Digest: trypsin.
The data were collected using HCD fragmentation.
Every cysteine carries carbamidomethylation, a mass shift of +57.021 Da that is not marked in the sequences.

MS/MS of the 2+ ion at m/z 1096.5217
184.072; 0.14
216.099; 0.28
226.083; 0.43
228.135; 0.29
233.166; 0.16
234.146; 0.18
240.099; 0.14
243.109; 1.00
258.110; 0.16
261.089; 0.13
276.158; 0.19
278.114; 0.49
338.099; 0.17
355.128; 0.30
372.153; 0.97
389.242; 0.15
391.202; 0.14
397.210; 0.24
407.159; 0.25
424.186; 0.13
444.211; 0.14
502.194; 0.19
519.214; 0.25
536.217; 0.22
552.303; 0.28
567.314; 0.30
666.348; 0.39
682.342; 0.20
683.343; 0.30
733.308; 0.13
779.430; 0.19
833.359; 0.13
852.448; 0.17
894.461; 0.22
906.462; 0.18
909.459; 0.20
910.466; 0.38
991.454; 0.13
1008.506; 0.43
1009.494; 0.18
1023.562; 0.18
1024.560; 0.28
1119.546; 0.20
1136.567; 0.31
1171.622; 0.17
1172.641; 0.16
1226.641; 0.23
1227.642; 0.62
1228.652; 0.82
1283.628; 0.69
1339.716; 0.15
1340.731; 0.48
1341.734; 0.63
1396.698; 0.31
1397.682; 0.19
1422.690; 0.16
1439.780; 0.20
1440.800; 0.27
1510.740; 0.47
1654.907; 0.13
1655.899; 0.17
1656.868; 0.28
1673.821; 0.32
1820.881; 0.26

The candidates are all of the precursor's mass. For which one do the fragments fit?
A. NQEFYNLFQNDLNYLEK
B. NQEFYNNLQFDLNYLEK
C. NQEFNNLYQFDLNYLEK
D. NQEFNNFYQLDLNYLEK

Best fit: A
b and y ions matched to peaks: 16 for A, 13 for B, 11 for C and 11 for D.

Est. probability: 99%
Fragment annotation:
- b2, 243.11
- b3, 372.15
- y10, 1283.63
- int(YN), 278.11
- y12, 1510.74
- y8, 1008.51
- b2-NH3, 226.08
- y5, 666.35
- y13, 1673.82
- y9, 1136.57
- y11, 1396.70
- b3-NH3, 355.13
- int(NL), 228.14
- y4, 552.30
- y14, 1820.88
- b4, 519.21
- y7, 894.46
- y9-NH3, 1119.55
- b4-NH3, 502.19
- y6, 779.43
- y2, 276.16
- int(QE), 258.11
- y3, 389.24
- int(QE-H2O), 240.10